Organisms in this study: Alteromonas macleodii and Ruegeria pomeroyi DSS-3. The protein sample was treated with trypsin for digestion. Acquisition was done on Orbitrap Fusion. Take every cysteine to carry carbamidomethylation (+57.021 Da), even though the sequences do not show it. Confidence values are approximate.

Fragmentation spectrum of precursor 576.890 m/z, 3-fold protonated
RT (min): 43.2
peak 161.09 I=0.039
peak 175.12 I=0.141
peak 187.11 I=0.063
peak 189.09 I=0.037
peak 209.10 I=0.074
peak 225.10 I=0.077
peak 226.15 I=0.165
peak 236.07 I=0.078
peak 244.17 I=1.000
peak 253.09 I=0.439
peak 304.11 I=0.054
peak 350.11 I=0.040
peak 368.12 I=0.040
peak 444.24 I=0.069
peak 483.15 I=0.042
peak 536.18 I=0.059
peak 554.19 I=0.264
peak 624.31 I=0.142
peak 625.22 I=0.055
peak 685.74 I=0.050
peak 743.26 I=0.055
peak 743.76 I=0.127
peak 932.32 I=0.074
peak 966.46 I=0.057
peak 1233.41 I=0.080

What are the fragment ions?
244.17  y2
253.09  b2
554.19  b5
226.15  y2-H2O
225.10  a2
932.32  b8
209.10  AH internal
743.26  b13^2+
685.74  b12^2+
483.15  b4
350.11  b3-H2O
368.12  b3

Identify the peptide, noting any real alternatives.
DHDDACFAHADDDPK
Probability: 99%

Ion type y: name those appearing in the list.
y2.

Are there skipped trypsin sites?
Missed cleavages: none.

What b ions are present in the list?
b2, b3, b4, b5, b8, b12 and b13.

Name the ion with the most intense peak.
m/z 244.17 is y2: the last 2 residues (PK), charge 1+.